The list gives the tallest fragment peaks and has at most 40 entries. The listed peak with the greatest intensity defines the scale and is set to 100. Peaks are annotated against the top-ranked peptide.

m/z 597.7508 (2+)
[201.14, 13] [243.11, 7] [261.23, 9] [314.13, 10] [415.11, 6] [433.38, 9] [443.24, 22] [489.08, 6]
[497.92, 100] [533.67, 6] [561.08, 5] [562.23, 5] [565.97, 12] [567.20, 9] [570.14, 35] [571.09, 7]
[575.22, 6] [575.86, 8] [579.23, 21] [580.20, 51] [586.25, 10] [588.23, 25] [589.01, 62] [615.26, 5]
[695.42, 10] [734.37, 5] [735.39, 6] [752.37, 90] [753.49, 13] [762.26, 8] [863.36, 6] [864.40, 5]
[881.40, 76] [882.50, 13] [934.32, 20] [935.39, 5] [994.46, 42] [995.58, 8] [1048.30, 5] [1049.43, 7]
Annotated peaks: y2 +NK at 261.23, y4 +GD at 433.38, y5 +M[Oxidation] at 580.20, y6 +D at 695.42, y7 +G at 752.37, y8 +E at 881.40, y9 +I at 994.46, y9²⁺ at 497.92, b2 +AE at 201.14, b3 +I at 314.13, b4 +E at 443.24, b6 +GD at 615.26, b7 +M[Oxidation] at 762.26, b9 +GD at 934.32, b10 +N at 1048.30, y2-H2O at 243.11, y7-NH3 at 735.39, y8-H2O at 863.36, prec-H2O²⁺ at 589.01, y7 M+1 at 753.49, y8 M+1 at 882.50, b9 M+1 at 935.39, y9 M+1 at 995.58
Best candidate: AEIEGDM[Oxidation]GDNK (confidence 0.99)
Calculated mass: 1193.4870 Da
Precursor error: +0.0 ppm
Explained intensity: 77%
Backbone bonds with an ion: 8 of 10
Protein match: Protein RecA (recA, Q45791)
Taxon: Bacteroides thetaiotaomicron
Neutral mass: 1193.487 Da
Residues the ladder does not order: A1-E2, G8-D9

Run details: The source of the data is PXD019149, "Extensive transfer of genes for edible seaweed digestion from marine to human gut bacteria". This one is from Bacteroides thetaiotaomicron. Experimental condition: strain: 3731. Protein digestion was performed with trypsin. MS instrument: LTQ Orbitrap Classic. Low-resolution MS/MS; allow 0.5 m/z on fragment masses.